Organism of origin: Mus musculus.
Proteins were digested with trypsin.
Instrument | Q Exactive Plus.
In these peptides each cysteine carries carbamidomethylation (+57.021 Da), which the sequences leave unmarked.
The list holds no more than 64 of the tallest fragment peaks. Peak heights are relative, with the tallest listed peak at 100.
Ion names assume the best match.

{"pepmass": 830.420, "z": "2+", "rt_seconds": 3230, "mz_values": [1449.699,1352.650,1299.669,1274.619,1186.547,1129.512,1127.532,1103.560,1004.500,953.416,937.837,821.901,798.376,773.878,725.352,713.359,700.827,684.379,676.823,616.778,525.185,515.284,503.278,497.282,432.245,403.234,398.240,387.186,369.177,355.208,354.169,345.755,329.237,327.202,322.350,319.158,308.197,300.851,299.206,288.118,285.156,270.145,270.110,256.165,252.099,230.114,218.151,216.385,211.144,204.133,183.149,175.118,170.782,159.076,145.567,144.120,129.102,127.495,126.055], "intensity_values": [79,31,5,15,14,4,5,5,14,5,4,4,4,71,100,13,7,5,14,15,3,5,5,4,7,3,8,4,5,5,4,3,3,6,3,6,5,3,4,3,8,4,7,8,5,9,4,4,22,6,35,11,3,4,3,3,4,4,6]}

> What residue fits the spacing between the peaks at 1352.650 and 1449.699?
The residue matching the gap of 97.049 is proline (P), residue mass 97.053.

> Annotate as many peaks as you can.
218.151 is y2, 355.208 is y3, 497.282 is y5, 713.359 is y7, 1127.532 is y11, 1352.650 is y13, 676.823 is y13(2+), 1449.699 is y14, 725.352 is y14(2+), 773.878 is y15(2+), 211.144 is b2, 308.197 is b3, 129.102 is y1-H2O, 183.149 is a2, 821.901 is p-NH3(2+), 270.110 is internal SEA-H2O, 288.118 is internal SEA

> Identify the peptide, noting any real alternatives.
LPPPQGELDSEAAHAK (confident)

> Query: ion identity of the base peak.
m/z: 725.352 | Ion: y14(2+) | Description: the last 14 residues (PPQGELDSEAAHAK), charge 2+

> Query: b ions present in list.
b2 and b3.

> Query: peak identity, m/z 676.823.
Peak m/z 676.823 -> y13(2+): the last 13 residues (PQGELDSEAAHAK), charge 2+.

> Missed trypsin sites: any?
Count: 0.